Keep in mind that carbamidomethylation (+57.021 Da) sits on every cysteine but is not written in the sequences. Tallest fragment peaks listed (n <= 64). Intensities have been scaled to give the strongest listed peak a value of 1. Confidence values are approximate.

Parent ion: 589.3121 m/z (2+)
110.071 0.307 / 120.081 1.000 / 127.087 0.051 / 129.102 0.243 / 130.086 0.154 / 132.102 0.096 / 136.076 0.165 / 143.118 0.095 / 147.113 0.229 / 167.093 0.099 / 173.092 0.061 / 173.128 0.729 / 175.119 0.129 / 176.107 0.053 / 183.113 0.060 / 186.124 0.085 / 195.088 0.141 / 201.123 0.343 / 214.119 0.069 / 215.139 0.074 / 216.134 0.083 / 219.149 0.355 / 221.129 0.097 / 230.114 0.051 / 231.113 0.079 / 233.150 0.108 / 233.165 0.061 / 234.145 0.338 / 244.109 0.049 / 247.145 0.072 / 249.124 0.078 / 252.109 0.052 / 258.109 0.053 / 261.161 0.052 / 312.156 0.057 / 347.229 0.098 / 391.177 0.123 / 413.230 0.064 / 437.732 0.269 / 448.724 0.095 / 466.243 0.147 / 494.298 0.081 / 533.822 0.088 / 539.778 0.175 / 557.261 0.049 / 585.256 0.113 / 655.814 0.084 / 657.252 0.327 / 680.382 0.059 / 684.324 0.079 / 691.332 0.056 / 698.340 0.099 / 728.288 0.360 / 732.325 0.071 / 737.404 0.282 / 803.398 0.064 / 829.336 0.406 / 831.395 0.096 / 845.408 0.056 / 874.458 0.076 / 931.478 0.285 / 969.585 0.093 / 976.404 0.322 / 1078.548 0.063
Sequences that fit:
1. VFGHGWFLSK - 99%
Mods: none
Calculated mass: 1176.6080 Da
Mass error: +1.4 ppm
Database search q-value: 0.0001
Source protein: Methionine--tRNA ligase (metG, A0A857DEP2)
Species: Dehalobacter restrictus
Measured neutral mass: 1176.610 Da
Annotated peaks:
| m/z | ion |
|---|---|
| 147.113 | y1 |
| 234.145 | y2 |
| 347.229 | y3 |
| 494.298 | y4 |
| 680.382 | y5 |
| 737.404 | y6 |
| 874.458 | y7 |
| 437.732 | y7 2+ |
| 931.478 | y8 |
| 466.243 | y8 2+ |
| 1078.548 | y9 |
| 539.778 | y9 2+ |
| 247.145 | b2 |
| 684.324 | b6 |
| 831.395 | b7 |
| 129.102 | y1-H2O |
| 130.086 | y1-NH3 |
| 216.134 | y2-H2O |
| 219.149 | a2 |
| 803.398 | a7 |
| 167.093 | GH-CO internal |
| 173.128 | LS-CO internal |
| 183.113 | LS-H2O internal |
| 195.088 | GH internal |
| 201.123 | LS internal |
| 233.165 | FL-CO internal |
| 244.109 | GW internal |
| 252.109 | GHG internal |
| 261.161 | FL internal |
| 391.177 | GWF internal |
| 110.071 | Imm-H |
| 120.081 | Imm-F |

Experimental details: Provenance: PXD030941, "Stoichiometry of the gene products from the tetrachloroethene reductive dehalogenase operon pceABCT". Taxonomy: Dehalobacter restrictus. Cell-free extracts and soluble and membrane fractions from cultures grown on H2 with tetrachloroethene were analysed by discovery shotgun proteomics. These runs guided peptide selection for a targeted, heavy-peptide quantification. Digestion of the proteins employed trypsin. The mass spectrometer used was Orbitrap Exploris 480, with HCD as the fragmentation method.